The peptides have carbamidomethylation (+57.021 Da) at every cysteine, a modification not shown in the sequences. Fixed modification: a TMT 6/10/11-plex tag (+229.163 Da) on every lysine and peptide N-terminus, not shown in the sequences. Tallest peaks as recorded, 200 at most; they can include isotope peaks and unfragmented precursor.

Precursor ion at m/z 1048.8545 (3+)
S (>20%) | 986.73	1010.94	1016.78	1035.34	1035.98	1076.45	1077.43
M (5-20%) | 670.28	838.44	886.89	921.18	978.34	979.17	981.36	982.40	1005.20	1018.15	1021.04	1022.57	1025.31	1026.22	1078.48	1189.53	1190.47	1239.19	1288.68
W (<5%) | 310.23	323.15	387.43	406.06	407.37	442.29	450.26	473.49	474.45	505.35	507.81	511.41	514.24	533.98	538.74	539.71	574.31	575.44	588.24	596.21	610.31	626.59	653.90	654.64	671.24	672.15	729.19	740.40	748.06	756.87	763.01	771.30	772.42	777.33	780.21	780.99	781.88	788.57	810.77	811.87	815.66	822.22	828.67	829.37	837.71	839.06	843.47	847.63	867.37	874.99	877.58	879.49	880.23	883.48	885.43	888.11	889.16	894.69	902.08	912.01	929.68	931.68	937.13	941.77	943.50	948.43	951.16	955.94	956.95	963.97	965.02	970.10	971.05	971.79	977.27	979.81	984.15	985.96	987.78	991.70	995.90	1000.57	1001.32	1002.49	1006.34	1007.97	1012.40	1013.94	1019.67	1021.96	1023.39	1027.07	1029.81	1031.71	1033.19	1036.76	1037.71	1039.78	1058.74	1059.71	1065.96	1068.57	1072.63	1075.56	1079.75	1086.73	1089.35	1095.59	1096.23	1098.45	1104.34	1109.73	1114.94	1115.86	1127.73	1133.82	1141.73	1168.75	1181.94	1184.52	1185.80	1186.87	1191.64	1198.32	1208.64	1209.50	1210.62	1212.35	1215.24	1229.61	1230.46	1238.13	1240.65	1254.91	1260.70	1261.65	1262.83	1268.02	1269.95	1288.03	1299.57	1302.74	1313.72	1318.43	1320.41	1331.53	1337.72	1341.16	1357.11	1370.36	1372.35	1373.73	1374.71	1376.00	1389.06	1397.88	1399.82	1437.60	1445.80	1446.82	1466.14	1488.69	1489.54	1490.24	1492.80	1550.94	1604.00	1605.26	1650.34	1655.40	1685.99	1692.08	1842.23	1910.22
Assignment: S[Phospho]SSTGNLLDKDDLALPPPDYGTSSR
How sure: 0.40
Close rivals: SSS[Phospho]TGNLLDKDDLALPPPDYGTSSR, probability 0.25; SS[Phospho]STGNLLDKDDLALPPPDYGTSSR, probability 0.20; SSST[Phospho]GNLLDKDDLALPPPDYGTSSR, probability 0.10
Species: Mus musculus | Measured neutral mass: 3143.542 Da
Assigned peaks, taking the likeliest candidate:
- 1035.34: b15++
- 1076.45: y10
- 978.34: b14++
- 886.89: b12++
- 981.36: y16++
- 1189.53: y11
- 1190.47: y11 isotope
- 670.28: y6
- 1184.52: b9
- 1374.71: y24++
- 1238.13: b19++
- 837.71: b12-H3PO4++
- 929.68: b14-H3PO4++
- 985.96: b15-H3PO4++
- 1488.69: y14
- 1260.70: y12
- 1489.54: y14 isotope

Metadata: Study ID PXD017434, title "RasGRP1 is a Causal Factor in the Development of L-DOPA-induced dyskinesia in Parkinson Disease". Sample origin: Mus musculus. Sample conditions: material: striatum; treatment: L-DOPA; extract: phosphopeptide enrichment (Fe-NTA). For digestion, trypsin was used. The instrument was Orbitrap Fusion, and the fragmentation method was CID. Low-resolution MS/MS; allow 0.5 m/z on fragment masses.